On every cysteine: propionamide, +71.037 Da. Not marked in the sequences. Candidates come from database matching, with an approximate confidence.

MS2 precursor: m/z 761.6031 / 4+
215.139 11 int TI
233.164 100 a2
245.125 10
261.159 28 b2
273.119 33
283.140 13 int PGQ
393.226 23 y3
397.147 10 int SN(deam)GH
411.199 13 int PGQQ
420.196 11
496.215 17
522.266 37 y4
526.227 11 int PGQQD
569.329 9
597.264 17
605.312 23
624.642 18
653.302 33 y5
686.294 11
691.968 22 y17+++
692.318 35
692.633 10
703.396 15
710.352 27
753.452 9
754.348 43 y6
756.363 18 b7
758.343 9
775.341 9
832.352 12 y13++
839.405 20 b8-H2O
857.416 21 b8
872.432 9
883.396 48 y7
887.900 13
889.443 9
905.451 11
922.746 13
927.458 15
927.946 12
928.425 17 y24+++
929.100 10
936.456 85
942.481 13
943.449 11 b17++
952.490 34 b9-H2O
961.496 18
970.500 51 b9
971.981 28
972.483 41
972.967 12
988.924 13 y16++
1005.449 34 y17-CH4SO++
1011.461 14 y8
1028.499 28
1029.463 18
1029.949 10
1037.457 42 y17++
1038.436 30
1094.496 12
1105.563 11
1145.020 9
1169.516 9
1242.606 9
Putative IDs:
  FLSN(deam)GHVTIPGQQDKDM(ox)FQETMEAFR (high)
Modifications: deamidation on N4 and oxidation on M17; Molecular formula: C132H199N35O44S2; Calculated monoisotopic mass: 3042.3852 Da; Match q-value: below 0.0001; Organism: Bos taurus; Measured neutral mass: 3042.383 Da; Order not fixed by the main ion series: F1-L2, S3-V7, G11-Q13, D14-M17, A24-R26

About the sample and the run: Species sampled: Bos taurus. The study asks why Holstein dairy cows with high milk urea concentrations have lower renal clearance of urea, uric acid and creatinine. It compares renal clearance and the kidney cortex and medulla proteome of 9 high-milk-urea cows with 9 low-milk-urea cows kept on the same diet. Recorded for this sample: strain: German Holstein; material: kidney cortex and medulla; medium: total mixed ration, 15% crude protein. Enzymatic digestion was performed using trypsin. The mass spectrometer used for acquisition was Q Exactive HF.